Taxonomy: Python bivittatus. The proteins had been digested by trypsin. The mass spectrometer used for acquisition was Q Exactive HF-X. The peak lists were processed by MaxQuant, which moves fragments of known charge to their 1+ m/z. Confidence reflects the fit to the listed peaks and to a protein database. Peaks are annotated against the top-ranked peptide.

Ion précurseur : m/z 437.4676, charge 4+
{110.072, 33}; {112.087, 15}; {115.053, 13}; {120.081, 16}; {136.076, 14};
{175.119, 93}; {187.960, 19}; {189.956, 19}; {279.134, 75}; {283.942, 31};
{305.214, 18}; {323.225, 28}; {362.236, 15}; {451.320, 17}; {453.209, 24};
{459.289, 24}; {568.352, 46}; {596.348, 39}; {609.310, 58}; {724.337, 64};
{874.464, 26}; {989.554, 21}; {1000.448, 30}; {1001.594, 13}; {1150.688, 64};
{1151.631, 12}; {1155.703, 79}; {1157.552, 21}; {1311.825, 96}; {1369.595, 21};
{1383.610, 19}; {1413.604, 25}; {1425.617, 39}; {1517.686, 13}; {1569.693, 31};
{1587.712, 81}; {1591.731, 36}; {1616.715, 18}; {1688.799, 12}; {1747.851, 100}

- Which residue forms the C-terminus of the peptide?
  Arginine, written R.

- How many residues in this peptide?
  The peptide is 12 residues long.

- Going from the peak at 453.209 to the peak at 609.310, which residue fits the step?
  The step is 156.101; arginine (R) has residue mass 156.101 and matches it.

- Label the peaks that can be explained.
  175.119 is y1 +R, 453.209 is y3 +YD, 609.310 is y4 +R, 724.337 is y5 +D, 1000.448 is y7 +FE, 362.236 is b1 +(tmtpro)-G, 112.087 is Imm-R-NH3, 120.081 is Imm-F, 136.076 is Imm-Y, 305.214 is intact tag

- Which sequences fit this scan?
  (tmtpro)-GGGDRFEDRYDR, probability 0.99

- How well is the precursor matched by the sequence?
  The error is +0.4 ppm, given a calculated m/z of 437.4674.

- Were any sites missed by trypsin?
  Cleavage was missed after R5 and R9, for a total of 2.

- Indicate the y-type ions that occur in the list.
  y1, y3, y4, y5 and y7.

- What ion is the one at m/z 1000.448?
  You are looking at y7 at m/z 1000.448, which corresponds to the last 7 residues (FEDRYDR), charge 1+.